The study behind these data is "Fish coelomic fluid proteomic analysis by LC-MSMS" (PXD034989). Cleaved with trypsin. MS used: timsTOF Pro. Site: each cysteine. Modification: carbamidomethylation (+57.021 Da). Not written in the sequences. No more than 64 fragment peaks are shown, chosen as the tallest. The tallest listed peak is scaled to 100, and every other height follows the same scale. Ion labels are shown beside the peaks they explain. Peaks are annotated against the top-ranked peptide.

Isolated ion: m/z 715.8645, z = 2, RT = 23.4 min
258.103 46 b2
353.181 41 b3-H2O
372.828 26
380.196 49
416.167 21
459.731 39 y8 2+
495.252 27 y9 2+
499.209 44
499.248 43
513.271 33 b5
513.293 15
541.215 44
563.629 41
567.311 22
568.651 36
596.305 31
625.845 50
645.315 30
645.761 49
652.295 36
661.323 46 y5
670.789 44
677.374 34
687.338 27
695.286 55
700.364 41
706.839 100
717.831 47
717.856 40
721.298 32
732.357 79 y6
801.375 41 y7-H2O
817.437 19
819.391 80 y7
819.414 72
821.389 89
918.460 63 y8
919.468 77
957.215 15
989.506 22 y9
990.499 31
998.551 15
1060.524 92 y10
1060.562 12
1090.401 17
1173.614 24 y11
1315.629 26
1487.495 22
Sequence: EQIAAVSAEQQTR (high)
Mods: none
Chemical formula: C58H99N19O23
Theoretical neutral mass: 1429.7161 Da
Mass error: -1.2 ppm
Explained intensity: 32%
Bond coverage: 7 of 12
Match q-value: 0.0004
Neutral mass: 1429.714 Da
Residues the ladder does not order: E1-Q2, E9-R13